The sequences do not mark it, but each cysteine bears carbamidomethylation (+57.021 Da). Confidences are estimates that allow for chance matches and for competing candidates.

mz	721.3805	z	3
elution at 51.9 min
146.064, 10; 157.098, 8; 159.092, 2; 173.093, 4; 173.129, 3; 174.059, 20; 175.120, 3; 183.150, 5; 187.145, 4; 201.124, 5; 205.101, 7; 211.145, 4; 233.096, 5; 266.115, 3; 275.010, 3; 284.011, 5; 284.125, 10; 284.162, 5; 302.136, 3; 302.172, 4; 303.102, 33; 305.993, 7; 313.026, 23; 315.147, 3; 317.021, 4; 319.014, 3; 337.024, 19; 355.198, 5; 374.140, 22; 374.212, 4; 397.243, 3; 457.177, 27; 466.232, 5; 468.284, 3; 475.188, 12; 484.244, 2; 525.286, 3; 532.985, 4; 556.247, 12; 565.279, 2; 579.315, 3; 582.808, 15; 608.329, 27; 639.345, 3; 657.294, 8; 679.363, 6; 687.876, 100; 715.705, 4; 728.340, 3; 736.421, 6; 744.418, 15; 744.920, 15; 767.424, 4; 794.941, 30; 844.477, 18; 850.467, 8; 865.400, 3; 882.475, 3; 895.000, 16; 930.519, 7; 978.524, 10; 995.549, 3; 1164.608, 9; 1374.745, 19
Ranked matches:
- (+42.01)-MEATVTIPIWQNKPHGAAR	secure, 99%
Modifications: acetylation on the N-terminus | Monoisotopic mass: 2161.1102 Da | Error: +4.4 ppm | Cleavages seen: 15 of 18 | Protein: Mitochondrial fission regulator 1-like (MTFR1L, Q9H019) | Residues: 4-22 | Stretches of unproven order: P14-H15, G16-A18
Matched peaks:
m/z 146.06: a1
m/z 159.09: immonium W
m/z 173.09: internal-AT
m/z 173.13: internal-TV-CO
m/z 174.06: b1
m/z 175.12: y1
m/z 183.15: internal-IP-CO
m/z 201.12: internal-TV
m/z 211.15: internal-IP
m/z 284.13: internal-EAT-H2O
m/z 284.16: internal-TVT-H2O
m/z 302.14: internal-EAT
m/z 302.17: internal-TVT
m/z 303.10: b2
m/z 315.15: internal-WQ
m/z 374.14: b3
m/z 374.21: y4
m/z 457.18: b4-H2O
m/z 475.19: b4
m/z 525.29: internal-PIWQ
m/z 556.25: b5-H2O
m/z 582.81: y10++
m/z 608.33: y6
m/z 639.35: y11++
m/z 657.29: b6-H2O
m/z 679.36: y12-NH3++
m/z 687.88: y12++
m/z 715.71: precursor-NH3+++
m/z 736.42: y7
m/z 744.42: y13++
m/z 744.92: y13++ M+1
m/z 767.42: internal-PIWQNK
m/z 794.94: y14++
m/z 844.48: y15++
m/z 850.47: y8
m/z 895.00: y16++
m/z 930.52: y17++
m/z 978.52: y9
m/z 1164.61: y10
m/z 1374.75: y12

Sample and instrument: Organism of origin: Homo sapiens. Fragmented by HCD.